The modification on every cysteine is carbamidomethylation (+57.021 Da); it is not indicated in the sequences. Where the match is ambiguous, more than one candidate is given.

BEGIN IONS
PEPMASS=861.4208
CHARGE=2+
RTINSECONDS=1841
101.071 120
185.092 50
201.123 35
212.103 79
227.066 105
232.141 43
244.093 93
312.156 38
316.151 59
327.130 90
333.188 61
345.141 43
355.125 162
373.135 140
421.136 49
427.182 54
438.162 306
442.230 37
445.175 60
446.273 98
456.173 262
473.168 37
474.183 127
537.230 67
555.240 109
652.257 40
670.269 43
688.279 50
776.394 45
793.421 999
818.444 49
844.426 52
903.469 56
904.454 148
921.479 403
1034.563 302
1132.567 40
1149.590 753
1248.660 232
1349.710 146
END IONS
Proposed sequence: EDQTVDIQPSYLTGR (99%)
Modified residues: none
Molecular formula: C73H116N20O28
Calculated monoisotopic mass: 1720.8268 Da
Intensity explained: 83%
Bonds covered: 9 of 14
Taxon: Mus musculus
Observed mass: 1720.827 Da
Stretches of unproven order: E1-Q3, P9-Y11, G14-R15
Fragment ions:
232.141,y2 +GR
333.188,y3 +T
446.273,y4 +L
793.421,y7 +PSY
921.479,y8 +Q
1034.563,y9 +I
1149.590,y10 +D
1248.660,y11 +V
1349.710,y12 +T
373.135,b3 +EDQ
474.183,b4 +T
688.279,b6 +VD
776.394,y7-NH3
903.469,y8-H2O
904.454,y8-NH3
1132.567,y10-NH3
227.066,b2-H2O
355.125,b3-H2O
456.173,b4-H2O
555.240,b5-H2O
670.269,b6-H2O
345.141,a3
185.092,internal PS
201.123,internal TV
244.093,internal DQ
316.151,internal TVD
101.071,Q immonium

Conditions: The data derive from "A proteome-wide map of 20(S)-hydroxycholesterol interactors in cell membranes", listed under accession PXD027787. The sample is from Mus musculus. A biotinylated, photoreactive chemoproteomics probe mimicking the osteogenic oxysterol 20(S)-hydroxycholesterol was used to map its protein interactors in membranes of living mouse fibroblasts. Probe pulldowns with competition by 20(S)-hydroxycholesterol and related sterols were quantified by TMT multiplexing or label-free analysis. Cleaved with trypsin. Fragmentation type: HCD.